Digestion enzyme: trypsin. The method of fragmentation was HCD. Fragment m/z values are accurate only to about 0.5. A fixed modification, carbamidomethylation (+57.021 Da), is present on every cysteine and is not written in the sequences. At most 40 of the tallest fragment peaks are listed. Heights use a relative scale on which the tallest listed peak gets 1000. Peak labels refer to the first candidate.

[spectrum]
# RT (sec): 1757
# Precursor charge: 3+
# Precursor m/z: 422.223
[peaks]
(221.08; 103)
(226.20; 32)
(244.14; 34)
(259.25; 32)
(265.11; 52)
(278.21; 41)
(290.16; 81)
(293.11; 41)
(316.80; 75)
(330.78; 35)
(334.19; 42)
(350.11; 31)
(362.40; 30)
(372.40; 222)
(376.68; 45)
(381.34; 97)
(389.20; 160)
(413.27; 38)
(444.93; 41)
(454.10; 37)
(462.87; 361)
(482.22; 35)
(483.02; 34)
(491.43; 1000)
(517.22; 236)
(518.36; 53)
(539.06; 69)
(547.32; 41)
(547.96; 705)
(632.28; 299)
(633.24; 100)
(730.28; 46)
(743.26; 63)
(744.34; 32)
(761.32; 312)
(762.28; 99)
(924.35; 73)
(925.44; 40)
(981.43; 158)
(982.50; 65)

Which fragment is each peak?
y2 290.16
y3 389.20
y4 517.22
y4++ 259.25
y5 632.28
y5++ 316.80
y6 761.32
y6++ 381.34
y7 924.35
y7++ 462.87
y8 981.43
y8++ 491.43
y9++ 547.96
y6-H2O++ 372.40
y8-H2O++ 482.22
b7-H2O 730.28
y4 isotope 518.36
y6 isotope 762.28
y7 isotope 925.44
y8 isotope 982.50

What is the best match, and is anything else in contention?
GILGYEDKVDR, 99%

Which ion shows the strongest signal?
The ion y8++ gives the peak at m/z 491.43; it corresponds to the last 8 residues (GYEDKVDR), charge 2+.

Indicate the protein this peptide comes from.
Penicillin-binding protein 4* (pbpE, P32959), residues 78 to 88.